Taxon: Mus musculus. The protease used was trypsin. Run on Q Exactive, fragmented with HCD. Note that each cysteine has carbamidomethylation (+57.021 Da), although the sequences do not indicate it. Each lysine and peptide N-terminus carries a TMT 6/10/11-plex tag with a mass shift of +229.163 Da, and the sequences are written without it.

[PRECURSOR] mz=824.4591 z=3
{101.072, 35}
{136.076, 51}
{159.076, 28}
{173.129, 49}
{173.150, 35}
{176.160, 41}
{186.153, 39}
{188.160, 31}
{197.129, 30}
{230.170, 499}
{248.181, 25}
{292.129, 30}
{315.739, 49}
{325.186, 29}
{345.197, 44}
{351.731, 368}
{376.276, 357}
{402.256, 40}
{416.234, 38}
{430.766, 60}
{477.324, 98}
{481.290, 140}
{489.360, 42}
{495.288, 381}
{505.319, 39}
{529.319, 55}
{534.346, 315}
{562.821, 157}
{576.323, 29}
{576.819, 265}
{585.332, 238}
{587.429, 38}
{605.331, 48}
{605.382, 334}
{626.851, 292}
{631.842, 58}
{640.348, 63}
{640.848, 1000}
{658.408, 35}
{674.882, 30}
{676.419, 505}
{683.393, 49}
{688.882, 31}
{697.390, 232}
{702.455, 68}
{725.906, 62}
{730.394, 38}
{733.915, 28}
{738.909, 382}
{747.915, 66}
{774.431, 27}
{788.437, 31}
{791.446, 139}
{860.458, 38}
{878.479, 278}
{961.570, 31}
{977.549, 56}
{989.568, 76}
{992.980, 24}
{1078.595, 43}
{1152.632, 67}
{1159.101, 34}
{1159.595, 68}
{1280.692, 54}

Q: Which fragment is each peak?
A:
y1 +K 376.276
y2 +T 477.324
y3 +G 534.346
y4 +A 605.382
y5 +A 676.419
y6 +N(+0.98) 791.446
y7 +S 878.479
y8 +V 977.549
y9 +T 1078.595
b1 +K 587.429
b2 +D 702.455
b2++ 351.731
b3++ +T 402.256
b4++ +G 430.766
b5 +E 989.568
b5++ 495.288
b6 +Y 1152.632
b6++ 576.819
b7 +Q 1280.692
b7++ 640.848
b8++ +L 697.390
b9++ +T 747.915
y5-H2O 658.408
b7-H2O++ 631.842
b8-NH3++ 688.882
b9-H2O++ 738.909
b10-H2O++ 788.437
a5 961.570
internal TG 159.076
internal YQ 292.129
immonium Q 101.072
immonium Y 136.076
whole tag 230.170

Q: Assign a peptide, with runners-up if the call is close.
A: KDTGEYQLTVSN(+0.98)AAGTK
Certainty: confident

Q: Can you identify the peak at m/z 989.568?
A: m/z 989.568 represents b5, namely the first 5 residues (KDTGE), charge 1+.